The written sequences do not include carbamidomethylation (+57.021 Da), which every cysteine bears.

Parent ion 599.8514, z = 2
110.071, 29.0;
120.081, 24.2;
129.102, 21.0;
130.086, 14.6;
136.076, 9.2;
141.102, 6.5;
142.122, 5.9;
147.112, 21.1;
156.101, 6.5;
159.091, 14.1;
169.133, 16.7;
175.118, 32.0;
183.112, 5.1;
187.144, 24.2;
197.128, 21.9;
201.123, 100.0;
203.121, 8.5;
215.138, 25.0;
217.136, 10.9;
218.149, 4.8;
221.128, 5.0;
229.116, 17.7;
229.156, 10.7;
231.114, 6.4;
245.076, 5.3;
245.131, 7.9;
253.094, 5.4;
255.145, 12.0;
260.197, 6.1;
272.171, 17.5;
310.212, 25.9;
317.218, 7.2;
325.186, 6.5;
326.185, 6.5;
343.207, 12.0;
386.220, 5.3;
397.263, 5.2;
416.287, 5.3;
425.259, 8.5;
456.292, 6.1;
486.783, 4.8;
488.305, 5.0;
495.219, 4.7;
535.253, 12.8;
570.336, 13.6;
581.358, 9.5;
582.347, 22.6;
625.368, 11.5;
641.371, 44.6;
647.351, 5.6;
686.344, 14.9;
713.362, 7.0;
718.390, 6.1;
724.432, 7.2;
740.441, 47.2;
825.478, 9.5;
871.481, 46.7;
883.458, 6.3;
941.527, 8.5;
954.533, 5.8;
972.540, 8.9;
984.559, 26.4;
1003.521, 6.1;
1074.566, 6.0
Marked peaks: y(1) (175.118) | y(2) (272.171) | y(3) (343.207) | y(4) (456.292) | y(5) (570.336) | y(6) (641.371) | y(7) (740.441) | y(8) (871.481) | y(9) (984.559) | b(2) (215.138) | y(2)-NH3 (255.145) | y(3)-NH3 (326.185) | b(2)-H2O (197.128) | b(3)-H2O (310.212) | a(2) (187.144)
Candidates:
* LTIMVANLAPR (0.99)
Elemental formula: C53H95N15O14S; Calculated monoisotopic mass: 1197.6904 Da; Precursor error: -1.8 ppm; Observed mass: 1197.688 Da; Residues the ladder does not order: L1-T2

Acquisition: The protease here was trypsin. Instrument: Q Exactive; fragmentation: HCD.